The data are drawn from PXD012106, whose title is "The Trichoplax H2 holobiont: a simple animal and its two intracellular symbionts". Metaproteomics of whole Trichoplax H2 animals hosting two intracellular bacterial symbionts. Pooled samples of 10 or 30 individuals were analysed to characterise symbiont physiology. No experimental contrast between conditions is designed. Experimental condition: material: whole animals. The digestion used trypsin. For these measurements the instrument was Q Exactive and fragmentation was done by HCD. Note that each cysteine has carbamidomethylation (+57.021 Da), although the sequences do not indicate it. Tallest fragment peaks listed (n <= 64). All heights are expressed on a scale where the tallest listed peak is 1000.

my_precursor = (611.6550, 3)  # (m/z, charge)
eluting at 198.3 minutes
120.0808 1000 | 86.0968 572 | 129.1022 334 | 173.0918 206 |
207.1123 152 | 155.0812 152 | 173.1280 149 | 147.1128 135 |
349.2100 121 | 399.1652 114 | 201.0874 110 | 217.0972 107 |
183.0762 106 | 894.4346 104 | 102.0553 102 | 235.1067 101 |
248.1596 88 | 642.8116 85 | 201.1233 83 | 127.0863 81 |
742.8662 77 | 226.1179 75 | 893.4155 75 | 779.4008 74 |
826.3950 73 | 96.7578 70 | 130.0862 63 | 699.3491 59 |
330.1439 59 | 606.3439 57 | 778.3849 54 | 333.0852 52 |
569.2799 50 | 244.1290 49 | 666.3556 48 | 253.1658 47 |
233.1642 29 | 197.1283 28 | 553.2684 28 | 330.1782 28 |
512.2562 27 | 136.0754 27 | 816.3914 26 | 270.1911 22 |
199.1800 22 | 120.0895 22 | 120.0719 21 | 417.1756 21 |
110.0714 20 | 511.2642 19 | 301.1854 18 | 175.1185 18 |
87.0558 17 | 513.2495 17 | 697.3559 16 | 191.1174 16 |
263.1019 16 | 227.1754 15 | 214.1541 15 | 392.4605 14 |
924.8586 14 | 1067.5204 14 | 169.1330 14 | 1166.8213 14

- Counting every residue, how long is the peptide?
  Residue count: 15.

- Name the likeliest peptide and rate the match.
  LRPSDQEIDILNYTR
P(correct): 99%
Competing matches: n/a

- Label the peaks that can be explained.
  imm(L/I) (86.0968), imm(N) (87.0558), imm(E) (102.0553), b2-NH3^2 (127.0863), imm(Y) (136.0754), y1 (175.1185), b2-NH3 (253.1658), b2 (270.1911), y4 (553.2684), y5 (666.3556), b6 (697.3559), b13^2 (779.4008), b7 (826.3950)

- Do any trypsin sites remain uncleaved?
  No missed sites.

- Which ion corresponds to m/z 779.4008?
  It is b13^2 at m/z 779.4008: the first 13 residues (LRPSDQEIDILNY), charge 2+.

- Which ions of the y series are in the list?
  y1, y4 and y5.